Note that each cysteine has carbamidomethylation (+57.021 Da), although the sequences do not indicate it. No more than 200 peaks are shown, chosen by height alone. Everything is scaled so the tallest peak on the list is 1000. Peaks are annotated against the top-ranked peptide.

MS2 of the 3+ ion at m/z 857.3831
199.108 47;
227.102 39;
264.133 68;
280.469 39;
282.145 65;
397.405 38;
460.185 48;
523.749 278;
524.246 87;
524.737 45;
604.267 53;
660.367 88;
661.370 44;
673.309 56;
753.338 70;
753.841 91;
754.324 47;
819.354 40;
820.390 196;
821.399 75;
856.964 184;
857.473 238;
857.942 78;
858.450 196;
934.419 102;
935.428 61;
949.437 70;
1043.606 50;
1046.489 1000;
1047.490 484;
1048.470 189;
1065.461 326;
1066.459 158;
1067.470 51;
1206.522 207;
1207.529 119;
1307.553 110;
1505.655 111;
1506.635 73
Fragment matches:
* 660.37 = y6
* 949.44 = y8 +EC
* 1046.49 = y9 +P
* 523.75 = y9++
* 1206.52 = y10 +C
* 1307.55 = y11 +T
* 1505.66 = y13 +PT
* 753.34 = y13++
* 673.31 = b6
* 820.39 = b7 +F
* 934.42 = b8 +N
* 1065.46 = b9 +M
* 1506.64 = b13-H2O
* 199.11 = PT internal
* 227.10 = PE internal
* 460.19 = PTTC internal
* 524.25 = y9++ isotope
* 661.37 = y6 isotope
* 753.84 = y13++ isotope
* 821.40 = b7 isotope
* 935.43 = b8 isotope
* 1047.49 = y9 isotope
* 1066.46 = b9 isotope
* 1067.47 = b9 2nd isotope
* 1207.53 = y10 isotope
Match: TGQEKEFNMPTTCPECGSELVR [0.90]
Modifications: only the fixed ones
Error: +1.1 ppm
Intensity explained: 75%
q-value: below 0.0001
Protein match: DNA ligase (ligA, A0ABN3Z7M8)
Protein's organism: Bacillus atrophaeus
Residues whose order the peaks leave open: T1-E6, P10-T11, E15-C16, G17-R22

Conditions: The sample was taken from Bacillus atrophaeus ATCC 9372. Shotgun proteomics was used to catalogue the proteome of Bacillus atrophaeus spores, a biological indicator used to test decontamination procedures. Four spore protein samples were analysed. The sample: strain: ATCC 9372; material: spores; extract: SDS-PAGE single band, trypsin digest. Protease: trypsin. Instrument of acquisition: Q Exactive HF.